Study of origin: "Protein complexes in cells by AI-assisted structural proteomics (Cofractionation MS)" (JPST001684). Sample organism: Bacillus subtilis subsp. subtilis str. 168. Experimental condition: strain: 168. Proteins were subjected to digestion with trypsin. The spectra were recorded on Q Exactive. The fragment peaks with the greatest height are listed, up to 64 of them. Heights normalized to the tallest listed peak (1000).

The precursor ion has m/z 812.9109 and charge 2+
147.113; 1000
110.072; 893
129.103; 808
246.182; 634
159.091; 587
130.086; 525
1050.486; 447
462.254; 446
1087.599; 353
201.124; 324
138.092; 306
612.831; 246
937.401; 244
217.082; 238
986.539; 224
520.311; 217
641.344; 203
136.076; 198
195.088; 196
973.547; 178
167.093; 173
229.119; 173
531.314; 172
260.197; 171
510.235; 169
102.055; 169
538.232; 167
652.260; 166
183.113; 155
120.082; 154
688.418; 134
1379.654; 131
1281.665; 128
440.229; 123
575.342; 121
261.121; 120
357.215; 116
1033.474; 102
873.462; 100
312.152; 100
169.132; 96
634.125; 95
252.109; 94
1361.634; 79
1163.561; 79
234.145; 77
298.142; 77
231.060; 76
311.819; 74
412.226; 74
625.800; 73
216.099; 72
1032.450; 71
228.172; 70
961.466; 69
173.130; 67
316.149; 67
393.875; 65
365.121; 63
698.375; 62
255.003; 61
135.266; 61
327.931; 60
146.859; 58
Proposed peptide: DDIGHNGLDLISEVK
P(correct): 0.99
Alternative assignments: none found
PTMs: none
Theoretical neutral mass: 1623.8104 Da
Mass error: -1.9 ppm
Protein: Transaldolase (tal, P19669)
Taxon: Bacillus subtilis
Precursor neutral mass: 1623.807 Da
Cleavage: one end was not made by the enzyme
Order not shown by the fragments: G7-D9
Matched peaks:
  102.06 Imm-E
  110.07 Imm-H
  129.10 y1-H2O+
  130.09 y1-NH3+
  147.11 y1+
  167.09 GH-CO internal
  173.13 IS-CO internal
  183.11 IS-H2O internal
  195.09 GH internal
  201.12 IS internal
  217.08 SE internal
  228.17 y2-H2O+
  229.12 DI internal
  231.06 b2+
  246.18 y2+
  252.11 HN internal
  316.15 a3+
  357.22 y3-H2O+
  462.25 y4+
  538.23 b5+
  575.34 y5+
  612.83 y11++
  625.80 b12++
  641.34 y12++
  652.26 b6+
  688.42 y6+
  937.40 b9+
  973.55 y9+
  1033.47 b10-NH3+
  1050.49 b10+
  1087.60 y10+
  1163.56 b11+
  1281.67 y12+
  1361.63 b13-H2O+
  1379.65 b13+